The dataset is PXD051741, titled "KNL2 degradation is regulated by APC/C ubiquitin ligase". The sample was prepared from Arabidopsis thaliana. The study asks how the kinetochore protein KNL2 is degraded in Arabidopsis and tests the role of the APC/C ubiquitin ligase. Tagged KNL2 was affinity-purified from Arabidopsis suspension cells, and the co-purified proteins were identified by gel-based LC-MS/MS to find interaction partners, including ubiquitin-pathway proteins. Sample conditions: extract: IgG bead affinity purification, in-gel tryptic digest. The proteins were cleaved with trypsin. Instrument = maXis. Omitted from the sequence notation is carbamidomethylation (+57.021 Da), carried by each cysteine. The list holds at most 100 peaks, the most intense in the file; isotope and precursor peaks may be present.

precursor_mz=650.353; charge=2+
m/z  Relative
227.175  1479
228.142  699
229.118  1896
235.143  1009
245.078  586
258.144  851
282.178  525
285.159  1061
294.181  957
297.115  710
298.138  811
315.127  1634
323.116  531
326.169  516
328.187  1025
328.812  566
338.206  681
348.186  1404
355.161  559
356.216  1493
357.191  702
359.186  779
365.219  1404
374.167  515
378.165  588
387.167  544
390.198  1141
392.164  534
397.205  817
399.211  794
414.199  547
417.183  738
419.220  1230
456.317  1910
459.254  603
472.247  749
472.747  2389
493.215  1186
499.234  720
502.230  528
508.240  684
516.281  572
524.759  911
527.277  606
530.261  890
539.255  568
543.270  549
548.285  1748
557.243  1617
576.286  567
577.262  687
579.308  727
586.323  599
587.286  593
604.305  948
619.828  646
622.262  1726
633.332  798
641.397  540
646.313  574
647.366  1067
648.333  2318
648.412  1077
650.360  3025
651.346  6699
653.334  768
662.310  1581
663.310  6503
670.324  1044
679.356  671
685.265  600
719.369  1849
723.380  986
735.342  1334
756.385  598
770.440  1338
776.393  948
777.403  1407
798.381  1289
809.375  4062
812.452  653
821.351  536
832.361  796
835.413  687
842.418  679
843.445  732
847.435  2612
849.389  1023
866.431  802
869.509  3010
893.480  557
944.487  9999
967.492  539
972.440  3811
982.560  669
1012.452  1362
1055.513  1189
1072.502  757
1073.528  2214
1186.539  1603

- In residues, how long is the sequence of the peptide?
  Residue count: 11.

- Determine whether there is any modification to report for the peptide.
  No.

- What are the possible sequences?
  - IIEPAIDCIQK [0.99]

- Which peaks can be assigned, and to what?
  548.285 y4; 663.310 y5; 776.393 y6; 847.435 y7; 944.487 y8; 472.747 y8(2+); 1073.528 y9; 227.175 b2; 356.216 b3; 258.144 y2-NH3; 1055.513 y9-H2O; 338.206 b3-H2O; 282.178 internal PAI; 298.138 internal EPA; 397.205 internal PAID; 502.230 internal IDCI; 670.324 internal PAIDCI

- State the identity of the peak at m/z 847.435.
  The m/z 847.435 peak is y7, meaning the last 7 residues (AIDCIQK), charge 1+.